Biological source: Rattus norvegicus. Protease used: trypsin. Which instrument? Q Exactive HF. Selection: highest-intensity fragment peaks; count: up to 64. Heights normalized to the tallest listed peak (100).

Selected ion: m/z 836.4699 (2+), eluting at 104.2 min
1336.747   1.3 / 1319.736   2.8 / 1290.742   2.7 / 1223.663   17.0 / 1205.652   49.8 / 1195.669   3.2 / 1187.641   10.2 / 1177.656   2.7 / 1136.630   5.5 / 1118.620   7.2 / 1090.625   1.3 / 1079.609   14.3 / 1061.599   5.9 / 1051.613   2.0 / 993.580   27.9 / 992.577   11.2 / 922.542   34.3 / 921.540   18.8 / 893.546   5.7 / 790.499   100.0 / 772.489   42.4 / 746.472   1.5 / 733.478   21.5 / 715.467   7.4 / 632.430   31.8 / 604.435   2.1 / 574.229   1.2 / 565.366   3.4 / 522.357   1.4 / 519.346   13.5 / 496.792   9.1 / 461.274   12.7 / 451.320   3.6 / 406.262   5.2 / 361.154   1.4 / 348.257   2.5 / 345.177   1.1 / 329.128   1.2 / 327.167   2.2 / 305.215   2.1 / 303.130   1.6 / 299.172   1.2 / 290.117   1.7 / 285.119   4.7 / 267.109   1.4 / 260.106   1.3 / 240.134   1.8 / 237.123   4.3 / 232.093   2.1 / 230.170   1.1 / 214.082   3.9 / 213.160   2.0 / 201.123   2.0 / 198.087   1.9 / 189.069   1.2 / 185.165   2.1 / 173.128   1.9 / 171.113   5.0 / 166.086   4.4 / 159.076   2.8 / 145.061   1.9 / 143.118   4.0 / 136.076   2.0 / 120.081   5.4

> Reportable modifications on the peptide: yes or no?
Yes. Mods: a TMTpro tag on the N-terminus.

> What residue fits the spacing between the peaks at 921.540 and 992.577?
The residue matching the gap of 71.037 is alanine (A), residue mass 71.037.

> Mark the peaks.
y1+ 166.086, y2+ 237.123, b1+ 406.262, b2+ 519.346, b3+ 632.430, b4+ 733.478, b5+ 790.499, b6+ 921.540, b7+ 992.577, b8+ 1079.609, b9+ 1136.630, b10+ 1223.663, b11+ 1336.747, b4-H2O+ 715.467, b5-H2O+ 772.489, b8-H2O+ 1061.599, b9-H2O+ 1118.620, b10-H2O+ 1205.652, a3+ 604.435, a6+ 893.546, a8+ 1051.613, a10+ 1195.669, int VA-CO 143.118, int SG 145.061, int TG 159.076, int VA 171.113, int SI-CO 173.128, int IV-CO 185.165, int GM 189.069, int SI 201.123, int IV 213.160, int SGS-H2O 214.082, int SGS 232.093, int GMA 260.106, int TGM 290.117, int ASGS 303.130, int SGSI 345.177, int TGMA 361.154, imm(F) 120.081, whole tag 305.215

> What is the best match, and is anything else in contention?
(+304.21)-TLITGMASGSIVAF [0.99]

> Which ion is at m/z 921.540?
m/z 921.540 is due to b6+, that is, the first 6 residues (TLITGM), charge 1+.